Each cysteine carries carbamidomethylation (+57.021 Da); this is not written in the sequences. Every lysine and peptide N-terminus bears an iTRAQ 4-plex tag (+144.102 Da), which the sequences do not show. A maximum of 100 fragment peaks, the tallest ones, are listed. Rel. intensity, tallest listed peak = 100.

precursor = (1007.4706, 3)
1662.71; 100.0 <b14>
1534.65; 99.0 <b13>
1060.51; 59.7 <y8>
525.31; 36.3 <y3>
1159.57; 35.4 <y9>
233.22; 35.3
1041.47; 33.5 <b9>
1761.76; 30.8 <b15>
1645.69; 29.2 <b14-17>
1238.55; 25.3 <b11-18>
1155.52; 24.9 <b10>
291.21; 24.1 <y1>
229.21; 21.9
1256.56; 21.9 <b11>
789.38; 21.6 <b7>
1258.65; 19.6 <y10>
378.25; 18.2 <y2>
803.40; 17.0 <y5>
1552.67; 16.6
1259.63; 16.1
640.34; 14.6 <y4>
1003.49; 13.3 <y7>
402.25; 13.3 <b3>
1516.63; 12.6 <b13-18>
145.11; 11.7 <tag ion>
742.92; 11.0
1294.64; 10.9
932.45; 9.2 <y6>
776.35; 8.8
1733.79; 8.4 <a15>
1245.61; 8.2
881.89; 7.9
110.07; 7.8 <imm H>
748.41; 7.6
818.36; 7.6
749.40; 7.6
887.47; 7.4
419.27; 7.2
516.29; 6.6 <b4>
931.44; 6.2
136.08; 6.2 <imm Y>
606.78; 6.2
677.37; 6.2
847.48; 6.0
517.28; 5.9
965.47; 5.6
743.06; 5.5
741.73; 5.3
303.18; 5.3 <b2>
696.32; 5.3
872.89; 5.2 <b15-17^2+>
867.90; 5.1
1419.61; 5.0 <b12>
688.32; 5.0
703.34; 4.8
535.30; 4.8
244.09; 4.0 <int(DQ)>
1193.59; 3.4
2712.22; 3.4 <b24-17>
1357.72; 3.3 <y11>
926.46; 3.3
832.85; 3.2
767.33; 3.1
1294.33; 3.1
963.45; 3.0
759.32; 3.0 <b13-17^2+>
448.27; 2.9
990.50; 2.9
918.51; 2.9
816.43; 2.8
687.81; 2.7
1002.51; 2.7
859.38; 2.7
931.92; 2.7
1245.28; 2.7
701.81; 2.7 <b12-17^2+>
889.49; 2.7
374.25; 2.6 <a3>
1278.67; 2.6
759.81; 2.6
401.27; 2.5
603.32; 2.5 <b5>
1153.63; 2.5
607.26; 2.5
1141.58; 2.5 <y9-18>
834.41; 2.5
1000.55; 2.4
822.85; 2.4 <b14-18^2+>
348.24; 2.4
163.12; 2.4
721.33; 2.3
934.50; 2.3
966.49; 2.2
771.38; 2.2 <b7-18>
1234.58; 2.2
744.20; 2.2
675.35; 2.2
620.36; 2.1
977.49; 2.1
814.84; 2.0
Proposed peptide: GTVNSADHDNTYDQVVVGAEYDFSK at M+1
Estimated probability: 85%
Alternatives: n/a
Calculated mass: 3018.4087 Da | Explained intensity: 69% | Order not shown by the fragments: G1-T2, A6-D7, H8-D9

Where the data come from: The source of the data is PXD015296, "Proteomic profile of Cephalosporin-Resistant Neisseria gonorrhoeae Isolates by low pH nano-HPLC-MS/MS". Taxonomy: Neisseria gonorrhoeae. Recorded for this sample: material: cells; medium: GC agar; time: 20 h growth; extract: whole-cell lysate, tryptic peptides; itraq channels: reference strain ATCC 49226 (114) and three cephalosporin-resistant clinical isolates (115, 116, 117). The protease here was trypsin. The mass spectrometer was Q Exactive.